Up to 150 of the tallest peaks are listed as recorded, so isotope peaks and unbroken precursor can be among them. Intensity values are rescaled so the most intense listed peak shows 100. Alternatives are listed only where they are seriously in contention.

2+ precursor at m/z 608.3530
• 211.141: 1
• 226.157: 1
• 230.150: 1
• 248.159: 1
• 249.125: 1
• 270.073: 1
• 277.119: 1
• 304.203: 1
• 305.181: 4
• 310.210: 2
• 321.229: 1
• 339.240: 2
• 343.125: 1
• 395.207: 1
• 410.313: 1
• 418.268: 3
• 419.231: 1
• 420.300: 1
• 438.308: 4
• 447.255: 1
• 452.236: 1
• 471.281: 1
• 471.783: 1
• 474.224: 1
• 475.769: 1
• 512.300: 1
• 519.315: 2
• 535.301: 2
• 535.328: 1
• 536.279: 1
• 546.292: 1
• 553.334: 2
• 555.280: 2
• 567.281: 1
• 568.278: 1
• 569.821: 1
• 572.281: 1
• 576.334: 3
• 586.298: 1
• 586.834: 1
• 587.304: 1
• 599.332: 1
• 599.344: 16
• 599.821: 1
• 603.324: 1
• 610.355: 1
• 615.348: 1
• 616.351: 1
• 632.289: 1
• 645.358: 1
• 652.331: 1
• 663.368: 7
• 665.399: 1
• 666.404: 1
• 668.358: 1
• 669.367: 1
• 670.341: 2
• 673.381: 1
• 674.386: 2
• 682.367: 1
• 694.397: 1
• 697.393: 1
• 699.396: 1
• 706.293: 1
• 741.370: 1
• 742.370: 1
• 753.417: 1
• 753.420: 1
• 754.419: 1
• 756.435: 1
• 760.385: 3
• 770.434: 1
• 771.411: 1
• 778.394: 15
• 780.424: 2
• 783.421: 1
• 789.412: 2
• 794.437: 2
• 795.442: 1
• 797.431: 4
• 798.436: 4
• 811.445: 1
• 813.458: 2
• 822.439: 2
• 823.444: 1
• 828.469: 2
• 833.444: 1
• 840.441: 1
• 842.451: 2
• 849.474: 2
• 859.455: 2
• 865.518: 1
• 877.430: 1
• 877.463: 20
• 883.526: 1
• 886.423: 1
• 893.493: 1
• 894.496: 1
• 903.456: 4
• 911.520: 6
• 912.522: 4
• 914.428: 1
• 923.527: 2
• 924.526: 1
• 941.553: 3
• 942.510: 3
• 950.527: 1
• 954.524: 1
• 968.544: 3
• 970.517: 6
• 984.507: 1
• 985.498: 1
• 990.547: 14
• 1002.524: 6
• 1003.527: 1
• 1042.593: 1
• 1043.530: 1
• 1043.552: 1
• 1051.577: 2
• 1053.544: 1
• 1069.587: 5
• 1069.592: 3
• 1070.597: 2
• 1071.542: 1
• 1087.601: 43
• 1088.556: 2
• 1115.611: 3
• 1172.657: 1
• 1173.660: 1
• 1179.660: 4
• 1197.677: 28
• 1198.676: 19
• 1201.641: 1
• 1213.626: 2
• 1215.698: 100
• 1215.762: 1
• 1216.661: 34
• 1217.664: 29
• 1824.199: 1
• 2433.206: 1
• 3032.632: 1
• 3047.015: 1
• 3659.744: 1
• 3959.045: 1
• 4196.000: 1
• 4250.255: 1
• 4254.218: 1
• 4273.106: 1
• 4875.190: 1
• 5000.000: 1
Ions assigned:
248.159 y2
305.181 y3
418.268 y4
519.315 y5
576.334 y6
663.368 y7
778.394 y8
877.463 y9
990.547 y10
1087.601 y11
226.157 b2
339.240 b3
438.308 b4
553.334 b5
697.393 b7
911.520 b9
968.544 b10
1069.587 b11
535.301 b11^2+
230.150 y2-18
645.358 y7-18
760.385 y8-18
859.455 y9-18
321.229 b3-18
420.300 b4-18
535.328 b5-18
780.424 b8-18
447.255 b9-18^2+
950.527 b10-18
475.769 b10-18^2+
1051.577 b11-18
410.313 a4
883.526 a9
599.344 precursor-18^2+
1215.698 precursor
310.210 internal PLV
912.522 b9 M+1
1070.597 b11 M+1
Potential peptides:
- KPLVDSGTLGTK, very high
Mods: none | Share of listed intensity explained: 53% | Bonds covered: 11 of 11 | Measured neutral mass: 1214.691 Da

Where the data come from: Source organism: Adineta vaga. Conditions of this sample: material: whole animal soluble protein extract. Protease used: trypsin. Tandem mass spectra were obtained on timsTOF Pro.